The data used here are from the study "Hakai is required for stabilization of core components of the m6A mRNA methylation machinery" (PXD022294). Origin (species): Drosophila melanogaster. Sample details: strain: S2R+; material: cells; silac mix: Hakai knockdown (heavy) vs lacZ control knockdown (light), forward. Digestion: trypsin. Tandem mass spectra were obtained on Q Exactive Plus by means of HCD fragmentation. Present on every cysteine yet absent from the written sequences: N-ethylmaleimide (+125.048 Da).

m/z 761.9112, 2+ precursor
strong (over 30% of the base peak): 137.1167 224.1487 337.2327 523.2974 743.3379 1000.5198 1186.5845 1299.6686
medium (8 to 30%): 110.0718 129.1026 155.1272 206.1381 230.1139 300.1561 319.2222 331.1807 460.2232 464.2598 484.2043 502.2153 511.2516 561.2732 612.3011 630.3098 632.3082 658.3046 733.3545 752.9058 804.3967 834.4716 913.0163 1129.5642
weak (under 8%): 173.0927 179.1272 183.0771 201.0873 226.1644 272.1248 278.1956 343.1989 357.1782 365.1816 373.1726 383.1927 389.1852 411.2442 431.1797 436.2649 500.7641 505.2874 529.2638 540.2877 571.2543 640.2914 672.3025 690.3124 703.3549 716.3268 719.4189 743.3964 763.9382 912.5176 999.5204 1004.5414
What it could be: {"SK[+8.0142]IGEPVTYENAAK[+8.0142]": 0.99}
PTMs: a heavy SILAC label on K2 and a heavy SILAC label on K14 | Formula: C54[13C]12H107N13[15N]4O23 | Calculated mass: 1521.8010 Da | Mass error: +4.5 ppm | Explained intensity: 59% | Cleavages seen: 10 of 13 | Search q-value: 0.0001 | From protein: Replication protein A 70 kDa DNA-binding subunit (RPA1, Q24492) | Organism: Drosophila melanogaster | Neutral mass: 1521.808 Da | Residues whose order the peaks leave open: S1-K2, P6-V7, N11-A12
Assignments:
mz,ion
137.1167,y1-18
155.1272,y1
206.1381,b2-18
224.1487,b2
226.1644,y2
300.1561,IGE internal
319.2222,b3-18
337.2327,b3
383.1927,GEPV internal
411.2442,y4
436.2649,K[+8.0142]IGE internal
500.7641,y9^2+
505.2874,b5-18
523.2974,b5
540.2877,y5
703.3549,y6
719.4189,b7
752.9058,precursor-18^2+
804.3967,y7
1000.5198,y9
1129.5642,y10
1186.5845,y11
1299.6686,y12